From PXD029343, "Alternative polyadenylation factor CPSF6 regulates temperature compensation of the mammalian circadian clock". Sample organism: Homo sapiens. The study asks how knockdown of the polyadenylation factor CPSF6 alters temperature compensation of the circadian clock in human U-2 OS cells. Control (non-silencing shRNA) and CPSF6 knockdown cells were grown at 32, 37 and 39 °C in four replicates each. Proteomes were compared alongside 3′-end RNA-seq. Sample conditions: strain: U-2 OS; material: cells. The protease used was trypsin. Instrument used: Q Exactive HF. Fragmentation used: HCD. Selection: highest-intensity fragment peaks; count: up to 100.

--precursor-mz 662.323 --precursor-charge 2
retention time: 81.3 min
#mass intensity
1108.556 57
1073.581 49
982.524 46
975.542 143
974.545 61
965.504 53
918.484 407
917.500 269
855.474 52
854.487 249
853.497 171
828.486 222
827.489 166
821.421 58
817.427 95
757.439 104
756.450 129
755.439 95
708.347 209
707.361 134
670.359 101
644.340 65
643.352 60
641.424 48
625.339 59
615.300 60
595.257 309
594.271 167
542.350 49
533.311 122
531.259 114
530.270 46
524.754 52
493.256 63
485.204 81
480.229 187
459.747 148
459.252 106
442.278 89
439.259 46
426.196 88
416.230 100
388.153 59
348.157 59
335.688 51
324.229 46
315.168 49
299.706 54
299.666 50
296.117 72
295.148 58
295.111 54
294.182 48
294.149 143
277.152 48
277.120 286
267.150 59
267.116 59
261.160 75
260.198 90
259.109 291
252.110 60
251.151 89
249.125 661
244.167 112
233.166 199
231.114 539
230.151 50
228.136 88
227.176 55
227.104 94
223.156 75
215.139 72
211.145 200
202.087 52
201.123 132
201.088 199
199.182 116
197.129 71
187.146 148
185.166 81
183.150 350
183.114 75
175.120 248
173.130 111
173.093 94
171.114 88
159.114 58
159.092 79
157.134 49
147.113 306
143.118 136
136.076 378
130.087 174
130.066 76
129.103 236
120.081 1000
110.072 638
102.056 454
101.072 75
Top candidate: EFEPLLN[+0.9840]WM[+15.9949]K 0.95
Mods: deamidation on N7 and oxidation on M9 | Chemical formula: C62H90N12O18S | Calculated mass: 1322.6217 Da | Intensity explained: 41% | Bonds covered: 8 of 9 | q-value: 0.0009 | Protein: Endoplasmin (HSP90B1, P14625) | Position in protein: 614-623 | Order not fixed by the main ion series: E1-F2
Interpreted peaks: 147.11 -> y1; 294.15 -> y2; 480.23 -> y3; 595.26 -> y4; 708.35 -> y5; 821.42 -> y6; 918.48 -> y7; 459.75 -> y7++; 277.12 -> b2; 129.10 -> y1-H2O; 130.09 -> y1-NH3; 230.15 -> y2-CH4SO; 416.23 -> y3-CH4SO; 531.26 -> y4-CH4SO; 644.34 -> y5-CH4SO; 854.49 -> y7-CH4SO; 259.11 -> b2-H2O; 388.15 -> b3-H2O; 485.20 -> b4-H2O; 102.06 -> a1; 249.13 -> a2; 324.23 -> int. PLL; 439.26 -> int. PLLN[+0.9840]; 625.34 -> int. PLLN[+0.9840]W; 120.08 -> imm. F; 159.09 -> imm. W